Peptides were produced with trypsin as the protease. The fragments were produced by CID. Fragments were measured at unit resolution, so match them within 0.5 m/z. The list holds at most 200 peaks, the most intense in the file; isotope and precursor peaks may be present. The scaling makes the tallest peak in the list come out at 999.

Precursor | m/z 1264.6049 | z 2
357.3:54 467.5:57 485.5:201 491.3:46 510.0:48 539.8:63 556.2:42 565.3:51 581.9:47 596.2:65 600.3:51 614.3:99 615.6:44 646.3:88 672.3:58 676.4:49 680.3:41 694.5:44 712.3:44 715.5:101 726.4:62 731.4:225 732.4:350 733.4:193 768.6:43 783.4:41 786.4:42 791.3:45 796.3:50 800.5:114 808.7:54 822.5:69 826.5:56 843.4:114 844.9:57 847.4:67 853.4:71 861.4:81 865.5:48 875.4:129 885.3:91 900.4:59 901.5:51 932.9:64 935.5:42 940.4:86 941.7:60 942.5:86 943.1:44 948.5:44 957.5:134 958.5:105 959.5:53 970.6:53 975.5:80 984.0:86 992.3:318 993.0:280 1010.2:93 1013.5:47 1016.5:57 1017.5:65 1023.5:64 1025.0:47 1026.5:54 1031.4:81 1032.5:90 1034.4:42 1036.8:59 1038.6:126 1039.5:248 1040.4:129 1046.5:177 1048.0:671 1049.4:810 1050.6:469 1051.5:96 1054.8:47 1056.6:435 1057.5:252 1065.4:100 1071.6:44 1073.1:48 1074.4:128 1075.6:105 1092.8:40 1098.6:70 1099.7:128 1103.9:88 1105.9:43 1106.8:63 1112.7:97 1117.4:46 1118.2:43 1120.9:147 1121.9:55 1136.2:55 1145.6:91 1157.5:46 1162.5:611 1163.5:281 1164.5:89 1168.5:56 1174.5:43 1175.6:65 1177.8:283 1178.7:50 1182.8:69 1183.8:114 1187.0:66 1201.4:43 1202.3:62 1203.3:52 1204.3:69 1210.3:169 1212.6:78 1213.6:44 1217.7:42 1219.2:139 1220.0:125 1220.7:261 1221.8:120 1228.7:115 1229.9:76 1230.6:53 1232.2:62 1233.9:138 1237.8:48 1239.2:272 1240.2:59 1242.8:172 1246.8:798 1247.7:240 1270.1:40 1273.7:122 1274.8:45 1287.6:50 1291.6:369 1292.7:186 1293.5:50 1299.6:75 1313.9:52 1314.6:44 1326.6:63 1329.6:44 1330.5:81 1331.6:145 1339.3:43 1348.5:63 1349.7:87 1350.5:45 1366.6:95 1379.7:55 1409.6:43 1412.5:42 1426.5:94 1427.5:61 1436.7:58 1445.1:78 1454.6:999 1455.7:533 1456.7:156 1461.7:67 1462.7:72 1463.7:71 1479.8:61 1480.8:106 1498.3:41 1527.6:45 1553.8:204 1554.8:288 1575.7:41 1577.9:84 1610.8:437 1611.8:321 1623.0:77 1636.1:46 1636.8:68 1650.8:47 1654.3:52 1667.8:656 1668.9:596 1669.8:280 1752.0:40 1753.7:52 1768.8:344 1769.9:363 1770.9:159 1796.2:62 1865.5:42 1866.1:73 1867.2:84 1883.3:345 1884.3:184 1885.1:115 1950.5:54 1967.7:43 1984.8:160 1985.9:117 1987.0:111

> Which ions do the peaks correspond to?
357.3 -> y3, 614.3 -> y5, 646.3 -> b6, 715.5 -> y6, 732.4 -> a7, 843.4 -> b8-H2O, 861.4 -> b8, 875.4 -> y7, 900.4 -> b9-H2O, 957.5 -> b10-H2O, 975.5 -> b10, 992.3 -> y17^2, 1031.4 -> y8-H2O, 1032.5 -> y8-NH3, 1046.5 -> a11, 1049.4 -> y8, 1056.6 -> y18^2, 1074.4 -> b11, 1075.6 -> b11 isotope, 1162.5 -> y9, 1163.5 -> y9 isotope, 1177.8 -> y20^2, 1291.6 -> y10, 1292.7 -> y10 isotope, 1348.5 -> b13-H2O, 1366.6 -> b13, 1436.7 -> y11-H2O, 1454.6 -> y11, 1455.7 -> y11 isotope, 1461.7 -> b14-H2O, 1462.7 -> b14-NH3, 1463.7 -> b14-NH3 isotope, 1553.8 -> y12, 1610.8 -> y13, 1611.8 -> y13 isotope, 1667.8 -> y14, 1668.9 -> y14 isotope, 1768.8 -> y15, 1769.9 -> y15 isotope

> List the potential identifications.
SSLEQTNTGGVYEIC[+71.0371]C[+57.0215]TEKPLK
Confidence: 90%